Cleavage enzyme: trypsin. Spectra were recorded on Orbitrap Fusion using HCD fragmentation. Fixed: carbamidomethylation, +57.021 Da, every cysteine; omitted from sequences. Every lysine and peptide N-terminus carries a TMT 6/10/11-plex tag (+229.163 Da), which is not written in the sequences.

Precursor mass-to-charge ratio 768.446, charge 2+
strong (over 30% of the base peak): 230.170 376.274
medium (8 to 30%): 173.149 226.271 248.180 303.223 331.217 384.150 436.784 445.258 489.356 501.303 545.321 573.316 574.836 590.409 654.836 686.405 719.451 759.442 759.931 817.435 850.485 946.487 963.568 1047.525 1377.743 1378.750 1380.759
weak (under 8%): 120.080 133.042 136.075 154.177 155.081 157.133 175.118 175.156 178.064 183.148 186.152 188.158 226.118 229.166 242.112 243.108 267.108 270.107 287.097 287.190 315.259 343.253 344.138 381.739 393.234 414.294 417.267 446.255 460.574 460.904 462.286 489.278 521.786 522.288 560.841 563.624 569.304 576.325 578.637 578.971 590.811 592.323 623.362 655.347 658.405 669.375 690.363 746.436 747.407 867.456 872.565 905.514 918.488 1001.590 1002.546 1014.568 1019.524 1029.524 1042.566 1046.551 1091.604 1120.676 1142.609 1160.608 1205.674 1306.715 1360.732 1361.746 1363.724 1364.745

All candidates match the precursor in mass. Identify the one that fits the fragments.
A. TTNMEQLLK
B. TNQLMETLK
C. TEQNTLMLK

B - TNQLMETLK.

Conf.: 0.99
Interpreted peaks: 376.274 -> y1 | 489.356 -> y2 | 590.409 -> y3 | 719.451 -> y4 | 850.485 -> y5 | 963.568 -> y6 | 1205.674 -> y8 | 331.217 -> b1 | 445.258 -> b2 | 573.316 -> b3 | 686.405 -> b4 | 817.435 -> b5 | 946.487 -> b6 | 1047.525 -> b7 | 1160.608 -> b8 | 669.375 -> b4-NH3 | 1029.524 -> b7-H2O | 1142.609 -> b8-H2O | 303.223 -> a1 | 417.267 -> a2 | 545.321 -> a3 | 658.405 -> a4 | 918.488 -> a6 | 759.442 -> parent-H2O^2 | 759.931 -> parent-NH3^2 | 230.170 -> cleaved tag